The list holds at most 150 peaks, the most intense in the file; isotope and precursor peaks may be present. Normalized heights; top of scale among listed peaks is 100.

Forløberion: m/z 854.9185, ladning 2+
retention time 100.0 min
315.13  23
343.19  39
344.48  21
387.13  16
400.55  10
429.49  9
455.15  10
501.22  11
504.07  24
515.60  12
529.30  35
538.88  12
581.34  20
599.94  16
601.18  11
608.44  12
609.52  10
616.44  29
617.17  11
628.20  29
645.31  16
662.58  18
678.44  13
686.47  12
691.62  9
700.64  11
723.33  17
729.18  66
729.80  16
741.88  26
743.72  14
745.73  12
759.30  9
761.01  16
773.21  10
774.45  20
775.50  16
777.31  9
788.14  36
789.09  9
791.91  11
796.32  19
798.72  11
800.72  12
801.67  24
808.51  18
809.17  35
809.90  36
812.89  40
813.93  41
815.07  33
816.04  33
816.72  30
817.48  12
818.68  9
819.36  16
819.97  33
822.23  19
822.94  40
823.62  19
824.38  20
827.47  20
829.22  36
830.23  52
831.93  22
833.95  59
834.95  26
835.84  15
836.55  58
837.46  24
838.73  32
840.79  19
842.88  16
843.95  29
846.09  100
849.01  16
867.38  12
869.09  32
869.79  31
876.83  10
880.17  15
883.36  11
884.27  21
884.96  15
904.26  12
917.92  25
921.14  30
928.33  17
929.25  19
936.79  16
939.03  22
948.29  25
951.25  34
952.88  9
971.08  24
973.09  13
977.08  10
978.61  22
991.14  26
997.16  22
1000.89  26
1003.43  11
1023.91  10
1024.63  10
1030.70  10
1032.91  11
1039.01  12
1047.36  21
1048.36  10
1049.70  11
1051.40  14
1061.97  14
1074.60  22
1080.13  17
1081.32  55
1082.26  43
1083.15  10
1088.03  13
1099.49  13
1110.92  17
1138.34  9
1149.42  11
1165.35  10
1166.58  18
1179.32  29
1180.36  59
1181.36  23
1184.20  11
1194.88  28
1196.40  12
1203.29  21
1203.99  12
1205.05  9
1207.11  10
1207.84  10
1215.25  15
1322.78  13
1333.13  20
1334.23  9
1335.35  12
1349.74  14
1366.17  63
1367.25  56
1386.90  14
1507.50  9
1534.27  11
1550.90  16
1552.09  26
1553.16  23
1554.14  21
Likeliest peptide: (tmt)-LWVC(cam)C(cam)VC(cam)QQAR
Confidence in the match: 99%
Other possibilities: -
Chemical formula: C69[13C]4H118N21[15N]O19S3; Monoisotopic mass: 1707.8210 Da; Share of listed intensity explained: 21%; Bond coverage: 6 of 10; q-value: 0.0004
Peak assignments:
846.09,parent-H2O²⁺
1366.17,y10
1180.36,y9
1367.25,y10 13C
1081.32,y8
1082.26,y8 13C
343.19,b1
788.14,b4
529.30,b2
921.14,y7
628.20,b3
948.29,b5
1181.36,y9 13C
315.13,a1
1047.36,b6
501.22,a2
1048.36,b6 13C
789.09,b4 13C

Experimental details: Organisms in this study: Homo sapiens and Mus musculus. Sample details: material: hippocampus; tmt channels: Ubqln2 knockout and wild type littermates mixed; method: TMT10-plex SPS-MS3, Orbitrap Fusion; fraction: 9. Digestion: trypsin. Peptides were fragmented with CID. Fragment m/z values are accurate only to about 0.5.